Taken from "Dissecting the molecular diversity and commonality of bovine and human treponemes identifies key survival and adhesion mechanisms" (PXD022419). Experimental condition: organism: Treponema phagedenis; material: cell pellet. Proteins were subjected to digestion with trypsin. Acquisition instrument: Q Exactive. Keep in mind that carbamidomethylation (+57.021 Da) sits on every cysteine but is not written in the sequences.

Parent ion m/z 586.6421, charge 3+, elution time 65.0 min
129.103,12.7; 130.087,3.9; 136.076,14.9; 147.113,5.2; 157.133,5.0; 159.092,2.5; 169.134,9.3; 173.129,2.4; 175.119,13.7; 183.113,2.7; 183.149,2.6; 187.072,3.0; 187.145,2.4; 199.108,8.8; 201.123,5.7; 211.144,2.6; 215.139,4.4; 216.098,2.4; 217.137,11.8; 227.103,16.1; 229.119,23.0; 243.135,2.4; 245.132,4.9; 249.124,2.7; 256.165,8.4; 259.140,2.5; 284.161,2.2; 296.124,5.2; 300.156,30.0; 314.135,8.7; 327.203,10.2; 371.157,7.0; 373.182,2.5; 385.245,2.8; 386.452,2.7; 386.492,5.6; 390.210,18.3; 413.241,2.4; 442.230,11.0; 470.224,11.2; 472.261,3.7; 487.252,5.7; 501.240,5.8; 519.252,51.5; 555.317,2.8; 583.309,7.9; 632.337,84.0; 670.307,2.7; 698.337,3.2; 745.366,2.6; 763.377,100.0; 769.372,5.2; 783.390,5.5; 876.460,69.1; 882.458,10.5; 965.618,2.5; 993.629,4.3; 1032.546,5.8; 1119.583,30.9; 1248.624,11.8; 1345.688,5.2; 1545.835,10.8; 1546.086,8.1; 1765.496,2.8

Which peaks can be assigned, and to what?
175.119  y(1)
390.210  y(3)
519.252  y(4)
632.337  y(5)
763.377  y(6)
876.460  y(7)
1032.546  y(9)
1119.583  y(10)
1248.624  y(11)
1345.688  y(12)
229.119  b(2)
300.156  b(3)
413.241  b(4)
783.390  b(8)
882.458  b(9)
259.140  y(2)-NH3
373.182  y(3)-NH3
501.240  y(4)-H2O
745.366  y(6)-H2O
201.123  a(2)
385.245  a(4)
183.149  internal LP-CO
187.072  internal DA
199.108  internal PE-CO
211.144  internal LP
215.139  internal LE-CO
216.098  internal NT
217.137  internal LM-CO
227.103  internal PE
243.135  internal LE
245.132  internal LM
296.124  internal PES-H2O
314.135  internal PES
371.157  internal PESG
470.224  internal PESGV
583.309  internal PESGVL

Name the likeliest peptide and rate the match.
IDALPESGVLMLENTR
Posterior probability: 0.99

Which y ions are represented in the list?
y1, y3, y4, y5, y6, y7, y9, y10, y11 and y12.